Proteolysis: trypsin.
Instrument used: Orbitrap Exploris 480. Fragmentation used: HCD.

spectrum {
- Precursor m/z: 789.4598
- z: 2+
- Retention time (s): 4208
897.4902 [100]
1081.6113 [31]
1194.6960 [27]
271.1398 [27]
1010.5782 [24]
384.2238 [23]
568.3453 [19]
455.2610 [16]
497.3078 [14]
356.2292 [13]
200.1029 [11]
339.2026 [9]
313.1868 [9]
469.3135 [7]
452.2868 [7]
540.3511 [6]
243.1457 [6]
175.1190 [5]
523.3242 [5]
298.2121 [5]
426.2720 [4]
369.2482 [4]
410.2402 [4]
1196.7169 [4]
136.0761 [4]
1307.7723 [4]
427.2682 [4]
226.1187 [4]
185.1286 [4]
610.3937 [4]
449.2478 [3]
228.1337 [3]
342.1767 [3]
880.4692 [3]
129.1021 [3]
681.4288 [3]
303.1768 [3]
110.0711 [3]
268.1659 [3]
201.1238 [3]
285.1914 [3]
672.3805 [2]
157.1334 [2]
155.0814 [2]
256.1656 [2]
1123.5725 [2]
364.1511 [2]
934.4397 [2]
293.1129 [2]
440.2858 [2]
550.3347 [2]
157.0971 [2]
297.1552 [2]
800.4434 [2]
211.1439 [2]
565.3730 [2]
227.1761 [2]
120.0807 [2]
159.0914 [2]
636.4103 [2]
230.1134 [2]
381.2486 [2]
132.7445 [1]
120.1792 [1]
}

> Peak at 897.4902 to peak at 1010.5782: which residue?
That is a gap of 113.0880, so it matches leucine or isoleucine (L/I) (residue mass 113.0841).

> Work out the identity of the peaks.
175.12 -> y(1) +R, 303.18 -> y(3) +GA, 672.38 -> y(7), 800.44 -> y(8) +Q, 897.49 -> y(9) +P, 449.25 -> y(9)²⁺, 1010.58 -> y(10) +L, 1081.61 -> y(11) +A, 1194.70 -> y(12) +L, 1307.77 -> y(13) +I, 200.10 -> b(3) +AGA, 271.14 -> b(4) +A, 384.22 -> b(5) +I, 497.31 -> b(6) +L, 568.35 -> b(7) +A, 681.43 -> b(8) +L, 880.47 -> y(9)-NH3, 550.33 -> b(7)-H2O, 243.15 -> a(4), 356.23 -> a(5), 469.31 -> a(6), 540.35 -> a(7), 157.13 -> int AI-CO, 185.13 -> int AI, 211.14 -> int LP, 226.12 -> int PQ, 227.18 -> int IL, 256.17 -> int AAI, 298.21 -> int AIL, 313.19 -> int GAAI, 339.20 -> int LPQ, 369.25 -> int AAIL, 410.24 -> int ALPQ

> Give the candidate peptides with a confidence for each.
{"AGAAILALPQNAALGAR": "high, 99%"}

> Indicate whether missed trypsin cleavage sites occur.
Missed sites: 0.

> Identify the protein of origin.
RpsU-divergently transcribed protein (Pden_2268, A1B4B6), residues 98 to 114.

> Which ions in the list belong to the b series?
b3, b4, b5, b6, b7 and b8.